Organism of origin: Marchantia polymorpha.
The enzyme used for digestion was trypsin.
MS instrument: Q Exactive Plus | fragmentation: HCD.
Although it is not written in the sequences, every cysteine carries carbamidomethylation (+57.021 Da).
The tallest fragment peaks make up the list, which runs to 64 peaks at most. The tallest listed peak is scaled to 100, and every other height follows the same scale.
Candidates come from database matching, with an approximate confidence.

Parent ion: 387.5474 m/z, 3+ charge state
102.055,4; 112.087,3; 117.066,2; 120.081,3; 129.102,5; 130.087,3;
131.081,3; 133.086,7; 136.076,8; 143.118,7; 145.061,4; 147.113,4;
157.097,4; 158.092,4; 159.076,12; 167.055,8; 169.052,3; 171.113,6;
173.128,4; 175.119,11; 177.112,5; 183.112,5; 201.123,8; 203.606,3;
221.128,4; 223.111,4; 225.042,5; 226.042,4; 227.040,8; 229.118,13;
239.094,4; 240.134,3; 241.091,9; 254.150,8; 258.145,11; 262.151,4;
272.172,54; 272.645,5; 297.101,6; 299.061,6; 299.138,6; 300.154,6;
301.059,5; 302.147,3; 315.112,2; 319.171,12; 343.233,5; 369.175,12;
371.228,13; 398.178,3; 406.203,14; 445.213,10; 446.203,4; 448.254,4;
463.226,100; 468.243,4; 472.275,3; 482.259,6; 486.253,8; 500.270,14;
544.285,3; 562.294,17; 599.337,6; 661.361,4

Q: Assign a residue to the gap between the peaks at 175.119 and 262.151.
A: The step is 87.032; serine (S) has residue mass 87.032 and matches it.

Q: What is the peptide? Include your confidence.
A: ISAVEVVGSGSR 99%

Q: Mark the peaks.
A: y(5) = 463.23, y(6) = 562.29, y(4) = 406.20, b(5) = 500.27, VE internal = 229.12, b(4) = 371.23, SA internal = 159.08, y(3) = 319.17, SAV internal = 258.15, y(1) = 175.12, y(5)-H2O = 445.21, b(2) = 201.12, b(3)-H2O = 254.15, AV-CO internal = 143.12, b(6) = 599.34, b(5)-H2O = 482.26, AV internal = 171.11, AVE internal = 300.15, a(4) = 343.23, VG-CO internal = 129.10, y(6)-H2O++ = 272.65, b(2)-H2O = 183.11, y(1)-NH3 = 158.09, y(5)-NH3 = 446.20, a(2) = 173.13, y(7) = 661.36, imm E = 102.06, GS internal = 145.06, y(2) = 262.15, y(5)-H2O++ = 223.11, VG internal = 157.10, SAV-H2O internal = 240.13, y(4)++ = 203.61, SA-CO internal = 131.08, y(3)-NH3 = 302.15, y(6)-H2O = 544.29, imm R-NH3 = 112.09, a(5) = 472.28, GS-CO internal = 117.07

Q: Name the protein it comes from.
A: Uncharacterized protein (AXG93_209s1180, A0A176VHK3), residues 332 to 343.

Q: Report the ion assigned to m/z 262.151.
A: mz=262.151; ion=y(2); description=the last 2 residues (SR), charge 1+